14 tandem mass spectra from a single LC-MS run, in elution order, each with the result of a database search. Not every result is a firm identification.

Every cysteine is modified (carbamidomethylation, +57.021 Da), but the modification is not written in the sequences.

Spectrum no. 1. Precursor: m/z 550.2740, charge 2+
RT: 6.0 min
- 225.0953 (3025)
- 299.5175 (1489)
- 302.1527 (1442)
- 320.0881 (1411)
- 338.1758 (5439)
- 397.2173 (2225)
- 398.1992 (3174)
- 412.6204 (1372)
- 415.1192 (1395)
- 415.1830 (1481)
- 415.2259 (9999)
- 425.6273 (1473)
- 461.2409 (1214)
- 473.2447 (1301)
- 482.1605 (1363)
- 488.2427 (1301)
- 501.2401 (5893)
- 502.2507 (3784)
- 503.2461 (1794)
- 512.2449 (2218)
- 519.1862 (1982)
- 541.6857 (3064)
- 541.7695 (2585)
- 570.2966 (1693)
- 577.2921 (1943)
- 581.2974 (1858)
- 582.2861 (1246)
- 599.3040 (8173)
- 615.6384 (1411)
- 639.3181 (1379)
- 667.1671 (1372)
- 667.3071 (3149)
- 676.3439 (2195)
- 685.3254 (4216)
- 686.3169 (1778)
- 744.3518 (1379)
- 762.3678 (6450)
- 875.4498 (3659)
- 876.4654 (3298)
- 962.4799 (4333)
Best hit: HSIYPSPGNK 0.99
Monoisotopic mass: 1098.5458 Da | Neutral mass: 1098.533 Da | Peptide ends: one end was not made by the enzyme
Peaks accounted for:
225.0953	b2+
338.1758	b3+
397.2173	y4-H2O+
398.1992	y4-NH3+
415.2259	y4+
473.2447	a4+
501.2401	b4+
502.2507	y5+
581.2974	y6-H2O+
582.2861	y6-NH3+
599.3040	y6+
667.3071	b6-H2O+
685.3254	b6+
744.3518	y7-H2O+
762.3678	y7+
875.4498	y8+
962.4799	y9+

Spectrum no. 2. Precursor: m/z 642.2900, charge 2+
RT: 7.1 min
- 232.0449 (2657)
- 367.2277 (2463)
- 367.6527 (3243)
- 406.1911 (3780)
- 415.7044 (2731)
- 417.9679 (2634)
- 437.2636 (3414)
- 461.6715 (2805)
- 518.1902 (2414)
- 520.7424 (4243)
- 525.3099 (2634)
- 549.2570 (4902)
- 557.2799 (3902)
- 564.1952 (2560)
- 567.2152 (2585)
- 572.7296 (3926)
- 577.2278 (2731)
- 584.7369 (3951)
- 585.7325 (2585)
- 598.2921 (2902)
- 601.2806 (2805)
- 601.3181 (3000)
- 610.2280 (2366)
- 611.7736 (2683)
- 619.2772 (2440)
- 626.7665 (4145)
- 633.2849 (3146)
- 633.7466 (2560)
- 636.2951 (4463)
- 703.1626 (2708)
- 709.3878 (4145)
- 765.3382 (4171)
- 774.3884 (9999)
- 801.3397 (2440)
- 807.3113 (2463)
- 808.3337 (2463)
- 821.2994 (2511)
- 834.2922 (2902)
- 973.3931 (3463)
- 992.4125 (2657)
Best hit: DAGEHGLQEAEK 0.45
Neutral mass: 1282.565 Da
Peaks accounted for:
549.2570	y10++
567.2152	b6+
633.2849	prec-H2O++
774.3884	y7+

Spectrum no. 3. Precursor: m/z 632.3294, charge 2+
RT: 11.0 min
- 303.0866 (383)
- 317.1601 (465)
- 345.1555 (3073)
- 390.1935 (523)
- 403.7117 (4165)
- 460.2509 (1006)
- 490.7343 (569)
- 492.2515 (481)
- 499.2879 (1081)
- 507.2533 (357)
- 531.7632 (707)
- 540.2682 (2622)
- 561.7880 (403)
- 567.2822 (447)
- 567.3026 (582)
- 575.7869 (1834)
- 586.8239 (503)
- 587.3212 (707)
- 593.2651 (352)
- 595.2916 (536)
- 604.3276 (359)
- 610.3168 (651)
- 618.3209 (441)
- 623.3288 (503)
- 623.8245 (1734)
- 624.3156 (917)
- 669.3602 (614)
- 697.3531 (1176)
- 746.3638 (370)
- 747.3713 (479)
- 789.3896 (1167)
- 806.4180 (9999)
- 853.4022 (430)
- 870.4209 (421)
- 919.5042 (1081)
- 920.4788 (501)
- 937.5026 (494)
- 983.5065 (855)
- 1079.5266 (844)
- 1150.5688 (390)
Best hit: LACIHT(-h2o)SPLNR 0.35; else LACIHT(-h2o)SPINR 0.35; else LACIHTS(-h2o)PLNR 0.20
Neutral mass: 1262.644 Da
Peaks accounted for under the best match:
317.1601	a3+
345.1555	b3+
403.7117	y7++
460.2509	y8++
499.2879	y4+
540.2682	y9++
567.3026	a5+
575.7869	y10++
595.2916	b5+
623.3288	prec-H2O++
669.3602	y6+
789.3896	y7-NH3+
806.4180	y7+
919.5042	y8+
1079.5266	y9+
1150.5688	y10+

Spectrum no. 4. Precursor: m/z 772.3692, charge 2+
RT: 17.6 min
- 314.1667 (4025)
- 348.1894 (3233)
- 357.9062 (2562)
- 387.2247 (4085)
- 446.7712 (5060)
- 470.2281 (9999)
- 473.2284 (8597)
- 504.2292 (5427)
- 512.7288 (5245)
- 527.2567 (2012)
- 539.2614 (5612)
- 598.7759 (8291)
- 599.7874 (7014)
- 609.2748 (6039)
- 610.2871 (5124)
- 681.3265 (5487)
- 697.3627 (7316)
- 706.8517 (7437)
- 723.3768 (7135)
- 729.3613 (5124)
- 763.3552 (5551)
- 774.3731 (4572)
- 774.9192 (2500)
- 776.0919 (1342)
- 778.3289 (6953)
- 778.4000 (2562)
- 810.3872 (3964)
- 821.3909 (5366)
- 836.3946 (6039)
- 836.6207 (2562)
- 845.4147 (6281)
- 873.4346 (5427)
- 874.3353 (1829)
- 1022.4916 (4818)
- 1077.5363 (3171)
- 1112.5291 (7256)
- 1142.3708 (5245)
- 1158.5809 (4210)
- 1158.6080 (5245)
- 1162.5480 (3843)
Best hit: SFISSSVHQTSLHN 0.55
Neutral mass: 1542.724 Da
Peaks accounted for:
348.1894	b3+
470.2281	y4+
598.7759	y11++
609.2748	b6+
681.3265	y6-H2O+
763.3552	prec-H2O++
836.3946	y7+
845.4147	b8+
1022.4916	y9+

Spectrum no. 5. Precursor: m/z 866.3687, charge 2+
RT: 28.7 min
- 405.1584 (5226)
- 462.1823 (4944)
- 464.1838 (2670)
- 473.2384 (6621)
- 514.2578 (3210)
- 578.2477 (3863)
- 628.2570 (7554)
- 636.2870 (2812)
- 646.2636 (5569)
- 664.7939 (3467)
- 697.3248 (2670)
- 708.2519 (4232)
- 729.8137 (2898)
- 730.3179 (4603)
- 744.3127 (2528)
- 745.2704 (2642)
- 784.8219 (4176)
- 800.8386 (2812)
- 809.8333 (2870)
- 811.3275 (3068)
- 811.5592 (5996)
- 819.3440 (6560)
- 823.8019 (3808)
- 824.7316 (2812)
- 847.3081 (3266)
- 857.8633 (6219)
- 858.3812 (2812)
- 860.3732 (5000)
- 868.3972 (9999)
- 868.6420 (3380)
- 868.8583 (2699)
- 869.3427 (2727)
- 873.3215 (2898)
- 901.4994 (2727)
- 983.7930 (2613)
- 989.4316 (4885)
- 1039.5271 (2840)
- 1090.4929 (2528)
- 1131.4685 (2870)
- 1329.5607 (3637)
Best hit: LCMGPSPNLCEPNN(deam)K 0.50; else LCMGPSPNLCEPN(deam)NK 0.35
Same sequence; the site is what is uncertain.
Neutral mass: 1730.723 Da
Peaks accounted for under the best match:
405.1584	b3+
462.1823	b4+
473.2384	y4+
578.2477	y10-H2O++
628.2570	b6-H2O+
646.2636	b6+
729.8137	y13++
730.3179	y13++ isotope
744.3127	y6-H2O+
745.2704	y6-NH3+
800.8386	y14-H2O++
809.8333	y14++
857.8633	prec-NH3++
858.3812	y7-NH3+
989.4316	y8+

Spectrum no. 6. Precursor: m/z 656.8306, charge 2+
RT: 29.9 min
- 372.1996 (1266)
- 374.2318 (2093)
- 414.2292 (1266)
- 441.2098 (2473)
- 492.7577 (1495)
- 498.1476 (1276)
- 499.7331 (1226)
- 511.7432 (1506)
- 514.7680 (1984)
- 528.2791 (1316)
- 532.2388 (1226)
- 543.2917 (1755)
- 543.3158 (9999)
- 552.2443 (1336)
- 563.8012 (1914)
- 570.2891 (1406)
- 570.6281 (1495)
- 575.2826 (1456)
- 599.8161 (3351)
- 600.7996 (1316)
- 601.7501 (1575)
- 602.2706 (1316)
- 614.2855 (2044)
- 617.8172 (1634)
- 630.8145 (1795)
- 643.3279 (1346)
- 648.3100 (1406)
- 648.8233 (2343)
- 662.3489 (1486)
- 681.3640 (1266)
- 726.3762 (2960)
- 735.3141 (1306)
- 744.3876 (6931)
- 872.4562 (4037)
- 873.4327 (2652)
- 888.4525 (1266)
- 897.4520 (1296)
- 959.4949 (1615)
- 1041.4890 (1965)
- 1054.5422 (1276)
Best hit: unknown
Neutral mass: 1311.647 Da

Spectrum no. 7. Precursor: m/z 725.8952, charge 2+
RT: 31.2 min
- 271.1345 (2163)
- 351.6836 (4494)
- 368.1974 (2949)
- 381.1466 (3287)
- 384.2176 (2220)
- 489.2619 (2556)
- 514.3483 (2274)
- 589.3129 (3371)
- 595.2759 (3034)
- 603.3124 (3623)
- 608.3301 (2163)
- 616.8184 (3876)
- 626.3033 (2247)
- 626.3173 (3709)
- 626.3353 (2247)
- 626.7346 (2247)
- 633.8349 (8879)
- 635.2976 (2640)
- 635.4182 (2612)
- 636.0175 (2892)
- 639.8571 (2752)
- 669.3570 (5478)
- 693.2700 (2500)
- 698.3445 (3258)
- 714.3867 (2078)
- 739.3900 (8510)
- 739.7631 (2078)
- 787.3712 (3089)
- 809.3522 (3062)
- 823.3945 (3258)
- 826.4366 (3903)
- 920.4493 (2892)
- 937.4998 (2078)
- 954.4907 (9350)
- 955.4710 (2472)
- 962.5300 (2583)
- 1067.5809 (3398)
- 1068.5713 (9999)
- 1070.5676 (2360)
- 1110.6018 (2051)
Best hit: LAAQLQSIHENVK 0.99
Monoisotopic mass: 1449.7940 Da | Neutral mass: 1449.776 Da | Peptide ends: one end was not made by the enzyme
Peaks accounted for:
381.1466	internal HEN
384.2176	b4+
489.2619	y4+
589.3129	y10-H2O++
603.3124	b11++
608.3301	b6-NH3+
626.3173	y5+
633.8349	y11++
669.3570	y12++
739.3900	y6+
826.4366	y7+
954.4907	y8+
962.5300	b9+
1067.5809	y9+

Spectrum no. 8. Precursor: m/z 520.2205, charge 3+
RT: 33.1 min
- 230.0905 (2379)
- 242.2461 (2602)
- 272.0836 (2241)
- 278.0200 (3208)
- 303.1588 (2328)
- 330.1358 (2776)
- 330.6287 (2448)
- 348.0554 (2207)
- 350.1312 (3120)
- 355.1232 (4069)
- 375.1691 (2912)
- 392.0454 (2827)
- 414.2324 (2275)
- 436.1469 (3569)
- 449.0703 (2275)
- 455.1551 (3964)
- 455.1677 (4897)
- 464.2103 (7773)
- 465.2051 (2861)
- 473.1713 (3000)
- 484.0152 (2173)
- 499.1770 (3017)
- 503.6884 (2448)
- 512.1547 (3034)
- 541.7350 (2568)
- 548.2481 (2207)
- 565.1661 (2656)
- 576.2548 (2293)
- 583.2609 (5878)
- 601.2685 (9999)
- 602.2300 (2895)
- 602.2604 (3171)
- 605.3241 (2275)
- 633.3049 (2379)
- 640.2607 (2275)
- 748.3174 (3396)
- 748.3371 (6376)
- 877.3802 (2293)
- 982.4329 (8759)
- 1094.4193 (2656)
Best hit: TSDCISFFHGMEK 0.80
Neutral mass: 1557.640 Da
Peaks accounted for:
455.1677	internal HGME
464.2103	y4+
583.2609	y5-H2O+
601.2685	y5+
748.3371	y6+
982.4329	y8+

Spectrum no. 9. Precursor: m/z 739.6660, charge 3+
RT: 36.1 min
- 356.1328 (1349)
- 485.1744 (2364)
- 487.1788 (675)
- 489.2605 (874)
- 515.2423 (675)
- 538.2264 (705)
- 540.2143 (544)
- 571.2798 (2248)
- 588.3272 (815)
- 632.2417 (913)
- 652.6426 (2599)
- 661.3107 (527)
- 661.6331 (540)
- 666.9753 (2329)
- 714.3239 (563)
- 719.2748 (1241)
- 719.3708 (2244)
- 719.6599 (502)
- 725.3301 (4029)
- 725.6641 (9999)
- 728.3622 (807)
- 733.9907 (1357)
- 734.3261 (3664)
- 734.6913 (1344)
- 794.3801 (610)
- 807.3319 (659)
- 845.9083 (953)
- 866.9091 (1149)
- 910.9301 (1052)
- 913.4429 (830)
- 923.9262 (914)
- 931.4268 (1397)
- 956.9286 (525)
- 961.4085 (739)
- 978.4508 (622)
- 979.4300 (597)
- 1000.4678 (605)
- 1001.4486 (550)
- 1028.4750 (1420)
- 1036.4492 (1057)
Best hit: SMHEFSAK(carb)DIDGHMVNLDK 0.85
Monoisotopic mass: 2215.9990 Da | Neutral mass: 2215.976 Da
Peaks accounted for:
356.1328	b3+
485.1744	b4+
489.2605	y4+
515.2423	internal K(carb)DID
571.2798	y10++
588.3272	y5+
632.2417	b5+
666.9753	y17+++
719.2748	b6+
719.3708	y6+
733.9907	prec-NH3+++
866.9091	y15++
913.4429	y8+
931.4268	y16++
961.4085	b8+
1028.4750	y9+

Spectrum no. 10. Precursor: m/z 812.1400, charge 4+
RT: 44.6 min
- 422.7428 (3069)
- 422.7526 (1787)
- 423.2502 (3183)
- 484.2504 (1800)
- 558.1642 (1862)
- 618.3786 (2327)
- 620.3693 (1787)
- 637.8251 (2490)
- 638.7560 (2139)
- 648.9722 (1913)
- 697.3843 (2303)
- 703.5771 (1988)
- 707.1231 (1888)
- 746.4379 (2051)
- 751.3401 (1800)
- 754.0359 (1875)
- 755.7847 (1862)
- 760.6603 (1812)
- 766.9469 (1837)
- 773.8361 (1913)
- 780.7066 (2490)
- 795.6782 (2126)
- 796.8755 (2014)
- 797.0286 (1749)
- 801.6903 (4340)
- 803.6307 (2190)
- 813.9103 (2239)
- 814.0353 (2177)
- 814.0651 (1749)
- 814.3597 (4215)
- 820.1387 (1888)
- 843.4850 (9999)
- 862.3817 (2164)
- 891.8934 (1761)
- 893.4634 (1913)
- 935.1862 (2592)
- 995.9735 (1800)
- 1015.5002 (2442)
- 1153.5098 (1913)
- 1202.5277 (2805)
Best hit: none found
Neutral mass: 3244.531 Da

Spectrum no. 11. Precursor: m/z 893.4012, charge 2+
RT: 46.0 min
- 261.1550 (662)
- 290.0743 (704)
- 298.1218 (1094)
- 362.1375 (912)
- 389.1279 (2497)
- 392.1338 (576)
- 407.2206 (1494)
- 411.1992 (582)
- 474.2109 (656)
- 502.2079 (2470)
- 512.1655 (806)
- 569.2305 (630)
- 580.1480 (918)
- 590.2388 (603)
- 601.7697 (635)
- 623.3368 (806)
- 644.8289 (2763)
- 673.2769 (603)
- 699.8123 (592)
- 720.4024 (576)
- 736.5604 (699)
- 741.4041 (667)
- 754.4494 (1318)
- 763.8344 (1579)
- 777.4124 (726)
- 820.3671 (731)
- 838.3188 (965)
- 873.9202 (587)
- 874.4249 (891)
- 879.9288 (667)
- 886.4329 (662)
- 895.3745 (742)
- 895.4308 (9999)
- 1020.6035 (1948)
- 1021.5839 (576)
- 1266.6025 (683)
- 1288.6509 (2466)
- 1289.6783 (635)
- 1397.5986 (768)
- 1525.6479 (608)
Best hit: FLQCCEEVAELYPK 0.70
Neutral mass: 1784.788 Da
Peaks accounted for:
261.1550	b2+
407.2206	y3+
720.4024	y6+
838.3188	b6+
1397.5986	y11+
1525.6479	y12+

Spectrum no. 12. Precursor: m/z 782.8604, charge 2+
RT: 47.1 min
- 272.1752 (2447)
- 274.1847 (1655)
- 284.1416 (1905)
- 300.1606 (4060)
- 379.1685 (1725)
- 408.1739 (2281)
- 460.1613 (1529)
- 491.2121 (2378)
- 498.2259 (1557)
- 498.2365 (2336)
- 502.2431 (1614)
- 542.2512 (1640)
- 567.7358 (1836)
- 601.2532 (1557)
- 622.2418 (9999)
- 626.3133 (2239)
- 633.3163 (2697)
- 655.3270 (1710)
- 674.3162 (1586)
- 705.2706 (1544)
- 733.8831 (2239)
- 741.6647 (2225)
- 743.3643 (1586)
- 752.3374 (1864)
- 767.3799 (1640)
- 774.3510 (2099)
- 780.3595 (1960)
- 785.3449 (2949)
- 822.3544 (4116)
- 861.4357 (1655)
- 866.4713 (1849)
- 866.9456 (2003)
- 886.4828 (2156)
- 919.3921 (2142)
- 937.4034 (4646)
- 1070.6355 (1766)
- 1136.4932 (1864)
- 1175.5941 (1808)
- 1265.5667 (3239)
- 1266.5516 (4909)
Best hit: WIESLNTVMDDNK 0.60
Neutral mass: 1563.706 Da
Peaks accounted for:
272.1752	a2+
491.2121	y4+
498.2365	b4-H2O+
622.2418	y5+
743.3643	b6+
774.3510	prec-NH3++
822.3544	y7+
919.3921	y8-NH3+
1136.4932	y10+
1265.5667	y11+

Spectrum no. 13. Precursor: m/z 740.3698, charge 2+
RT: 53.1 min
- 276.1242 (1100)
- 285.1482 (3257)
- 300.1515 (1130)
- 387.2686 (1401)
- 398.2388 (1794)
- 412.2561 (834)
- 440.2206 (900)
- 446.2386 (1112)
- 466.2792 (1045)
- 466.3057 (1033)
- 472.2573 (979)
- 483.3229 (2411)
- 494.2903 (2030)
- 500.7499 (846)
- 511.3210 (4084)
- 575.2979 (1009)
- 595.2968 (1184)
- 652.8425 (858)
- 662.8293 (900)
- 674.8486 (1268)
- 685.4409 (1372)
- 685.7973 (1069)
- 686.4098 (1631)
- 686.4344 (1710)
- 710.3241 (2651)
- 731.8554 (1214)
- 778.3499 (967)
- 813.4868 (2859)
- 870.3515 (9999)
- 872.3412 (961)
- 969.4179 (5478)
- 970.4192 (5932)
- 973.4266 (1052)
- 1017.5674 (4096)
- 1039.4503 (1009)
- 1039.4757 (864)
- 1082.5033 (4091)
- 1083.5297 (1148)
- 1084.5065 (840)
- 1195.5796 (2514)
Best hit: VGQLLVCN(deam)CIFR 0.99
Monoisotopic mass: 1478.7374 Da | Neutral mass: 1478.725 Da
Peaks accounted for:
398.2388	b4+
483.3229	a5+
494.2903	b5-NH3+
511.3210	b5+
595.2968	y4+
710.3241	y5+
731.8554	prec-NH3++
870.3515	y6+
969.4179	y7+
970.4192	y7+ isotope
1082.5033	y8+
1195.5796	y9+

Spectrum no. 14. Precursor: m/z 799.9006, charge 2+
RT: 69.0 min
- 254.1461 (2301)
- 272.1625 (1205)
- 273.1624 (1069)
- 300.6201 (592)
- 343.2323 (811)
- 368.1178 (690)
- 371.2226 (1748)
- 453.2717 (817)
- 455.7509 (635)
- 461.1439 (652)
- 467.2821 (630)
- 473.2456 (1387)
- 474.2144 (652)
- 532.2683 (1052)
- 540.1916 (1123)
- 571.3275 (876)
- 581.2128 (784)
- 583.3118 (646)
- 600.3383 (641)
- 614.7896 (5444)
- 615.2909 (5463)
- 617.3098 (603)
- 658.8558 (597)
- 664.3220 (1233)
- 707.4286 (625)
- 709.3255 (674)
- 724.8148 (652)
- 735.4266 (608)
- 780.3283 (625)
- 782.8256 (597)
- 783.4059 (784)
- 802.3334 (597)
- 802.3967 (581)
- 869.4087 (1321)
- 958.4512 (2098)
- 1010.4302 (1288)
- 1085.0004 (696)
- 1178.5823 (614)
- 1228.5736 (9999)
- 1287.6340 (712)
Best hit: ATVVPEDVSEVIFGH 0.60
Neutral mass: 1597.787 Da
Peaks accounted for:
254.1461	b3-H2O+
343.2323	a4+
371.2226	b4+
473.2456	y4+
614.7896	y11++
615.2909	y11++ isotope
664.3220	y12++
1228.5736	y11+

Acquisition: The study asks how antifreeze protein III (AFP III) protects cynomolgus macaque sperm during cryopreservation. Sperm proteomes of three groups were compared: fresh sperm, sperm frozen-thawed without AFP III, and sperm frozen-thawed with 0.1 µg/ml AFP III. Enzyme: trypsin. Mass spectrometer used: timsTOF Pro.